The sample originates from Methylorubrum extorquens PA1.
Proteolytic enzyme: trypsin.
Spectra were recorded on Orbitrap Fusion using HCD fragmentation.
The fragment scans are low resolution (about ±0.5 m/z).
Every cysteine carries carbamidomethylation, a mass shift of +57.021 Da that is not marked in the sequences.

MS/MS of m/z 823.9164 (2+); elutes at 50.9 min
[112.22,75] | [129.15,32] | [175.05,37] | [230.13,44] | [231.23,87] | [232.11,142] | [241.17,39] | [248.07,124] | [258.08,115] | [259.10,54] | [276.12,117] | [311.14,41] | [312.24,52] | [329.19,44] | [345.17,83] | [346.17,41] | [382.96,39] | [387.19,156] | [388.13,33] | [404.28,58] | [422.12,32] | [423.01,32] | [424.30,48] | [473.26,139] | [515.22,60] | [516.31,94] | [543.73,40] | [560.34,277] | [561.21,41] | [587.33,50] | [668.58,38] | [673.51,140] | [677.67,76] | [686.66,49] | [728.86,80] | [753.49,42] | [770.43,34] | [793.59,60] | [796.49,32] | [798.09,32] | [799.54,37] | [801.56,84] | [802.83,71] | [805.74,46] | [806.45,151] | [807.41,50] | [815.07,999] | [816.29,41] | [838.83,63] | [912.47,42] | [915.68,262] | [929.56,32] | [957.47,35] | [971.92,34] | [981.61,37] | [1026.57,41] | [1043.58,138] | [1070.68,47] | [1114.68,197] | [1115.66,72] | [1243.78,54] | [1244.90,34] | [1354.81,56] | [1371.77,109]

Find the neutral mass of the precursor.
1645.818 Da; that is (m/z − 1.00728) times 2.

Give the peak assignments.
y1 = 175.05, y2 = 232.11, y3 = 345.17, y5 = 473.26, y6 = 560.34, y7 = 673.51, y8 = 801.56, y9 = 915.68, y10 = 1043.58, y11 = 1114.68, y12 = 1243.78, y13 = 1371.77, b2 = 276.12, b3 = 404.28, y10-NH3 = 1026.57, y13-NH3 = 1354.81, b2-H2O = 258.08, b3-NH3 = 387.19, b4-H2O = 515.22, b4-NH3 = 516.31, b5-NH3 = 587.33, b8-NH3 = 957.47, a2 = 248.07, parent-H2O²⁺ = 815.07, b3-NH3+i = 388.13, y6+i = 561.21, y11+i = 1115.66, y12+i = 1244.90

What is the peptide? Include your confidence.
QFQEAQNQLSGALGR (very high)

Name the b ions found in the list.
b2 and b3.

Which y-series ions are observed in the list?
y1, y2, y3, y5, y6, y7, y8, y9, y10, y11, y12 and y13.